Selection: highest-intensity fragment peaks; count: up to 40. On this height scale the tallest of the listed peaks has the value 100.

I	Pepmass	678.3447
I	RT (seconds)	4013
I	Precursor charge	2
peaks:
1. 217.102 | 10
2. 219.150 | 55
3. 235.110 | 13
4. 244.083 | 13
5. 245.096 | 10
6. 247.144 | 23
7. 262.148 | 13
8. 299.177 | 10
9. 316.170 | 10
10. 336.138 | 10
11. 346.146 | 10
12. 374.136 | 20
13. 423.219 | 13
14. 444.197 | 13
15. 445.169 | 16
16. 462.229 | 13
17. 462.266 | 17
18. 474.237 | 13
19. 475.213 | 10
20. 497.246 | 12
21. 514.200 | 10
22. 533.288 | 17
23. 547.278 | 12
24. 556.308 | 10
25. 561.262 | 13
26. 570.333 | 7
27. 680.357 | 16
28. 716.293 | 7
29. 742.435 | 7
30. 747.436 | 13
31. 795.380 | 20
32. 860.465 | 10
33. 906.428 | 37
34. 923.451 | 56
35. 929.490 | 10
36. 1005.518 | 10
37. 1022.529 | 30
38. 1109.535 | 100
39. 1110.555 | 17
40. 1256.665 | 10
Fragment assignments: [(533.288, "y5"), (680.357, "y6 +F"), (795.380, "y7 +D"), (923.451, "y8 +Q"), (462.229, "y8 2+"), (1022.529, "y9 +V"), (1109.535, "y10 +S"), (247.144, "b2 +VF"), (906.428, "y8-NH3"), (316.170, "b3-H2O"), (219.150, "a2")]
Best match: VFSVQDFASLDK
ID confidence: secure
Also possible: none close
PTMs: none
Molecular formula: C62H94N14O20
Monoisotopic mass: 1354.6769 Da
Share of listed intensity explained: 53%
Backbone bonds with an ion: 6 of 11
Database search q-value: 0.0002
Measured neutral mass: 1354.675 Da

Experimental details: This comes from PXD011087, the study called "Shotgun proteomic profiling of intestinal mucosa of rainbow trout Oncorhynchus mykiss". Sample: Oncorhynchus mykiss. Sample details: material: posterior intestinal mucosa; treatment: Yersinia ruckeri biotype 2 (A7959-11) bath exposure; time: 3 days post exposure; extract: FASP tryptic digest. The peptides come from proteins digested with trypsin. Instrument used: TripleTOF 5600.